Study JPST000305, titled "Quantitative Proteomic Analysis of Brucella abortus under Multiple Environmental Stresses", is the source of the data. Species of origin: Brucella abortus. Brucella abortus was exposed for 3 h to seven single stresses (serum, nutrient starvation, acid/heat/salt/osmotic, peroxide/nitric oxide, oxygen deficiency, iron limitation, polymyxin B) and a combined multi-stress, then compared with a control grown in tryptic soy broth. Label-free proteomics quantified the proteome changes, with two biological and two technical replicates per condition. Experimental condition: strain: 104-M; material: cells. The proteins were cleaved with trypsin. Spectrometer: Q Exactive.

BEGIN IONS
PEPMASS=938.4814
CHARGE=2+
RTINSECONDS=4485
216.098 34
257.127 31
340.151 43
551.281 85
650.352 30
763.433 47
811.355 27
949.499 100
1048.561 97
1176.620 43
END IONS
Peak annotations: [(949.499, "y8"), (1048.561, "y9"), (551.281, "y4"), (763.433, "y6"), (340.151, "b3-NH3"), (1176.620, "y10"), (216.098, "a2"), (650.352, "y5"), (811.355, "b7-NH3")]
Peptide: QDISQQQVDALVEQFK (prob. 0.90)
PTMs: none
Elemental formula: C81H130N22O29
Share of listed intensity explained: 94%
Bond coverage: 6 of 15
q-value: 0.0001
Protein match: Small ribosomal subunit protein bS6 (rpsF, Q57ER2)
Species: Brucella abortus
Precursor neutral mass: 1874.948 Da
Order not fixed by the main ion series: Q1-Q6, D9-A10, E13-K16